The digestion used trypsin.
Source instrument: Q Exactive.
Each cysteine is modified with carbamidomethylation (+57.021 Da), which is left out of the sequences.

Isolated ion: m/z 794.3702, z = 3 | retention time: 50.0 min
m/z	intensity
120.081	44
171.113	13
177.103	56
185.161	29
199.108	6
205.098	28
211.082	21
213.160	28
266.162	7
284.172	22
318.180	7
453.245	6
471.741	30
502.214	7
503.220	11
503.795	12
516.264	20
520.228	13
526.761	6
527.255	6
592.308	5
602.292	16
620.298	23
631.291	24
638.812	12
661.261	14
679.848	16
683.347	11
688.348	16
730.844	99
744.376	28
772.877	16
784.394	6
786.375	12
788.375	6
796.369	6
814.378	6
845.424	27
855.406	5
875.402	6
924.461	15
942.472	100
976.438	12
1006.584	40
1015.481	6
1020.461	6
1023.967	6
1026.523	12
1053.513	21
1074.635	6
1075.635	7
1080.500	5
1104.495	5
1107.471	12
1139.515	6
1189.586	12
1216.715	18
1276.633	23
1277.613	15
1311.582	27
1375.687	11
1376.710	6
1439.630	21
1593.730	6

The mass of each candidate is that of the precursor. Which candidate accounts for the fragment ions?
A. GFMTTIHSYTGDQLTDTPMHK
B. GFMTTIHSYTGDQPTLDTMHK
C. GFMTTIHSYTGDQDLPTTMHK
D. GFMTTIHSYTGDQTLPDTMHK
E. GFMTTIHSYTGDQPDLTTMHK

Candidate B.

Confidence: 99%
Peak assignments: imm(F) 120.081, int(PT-CO) 171.113, a2 177.103, int(PT) 199.108, b2 205.098, y2-H2O 266.162, y2 284.172, int(TTIH) 453.245, y8 2+ 471.741, y4 516.264, b5-H2O 520.228, y9-H2O 2+ 526.761, y9-NH3 2+ 527.255, y5 631.291, y6 744.376, b7 788.375, y7 845.424, b8 875.402, y8-H2O 924.461, y8 942.472, b9-H2O 1020.461, y9-NH3 1053.513, y19-NH3 2+ 1080.500, b10 1139.515, b12 1311.582, b13 1439.630, y14 1593.730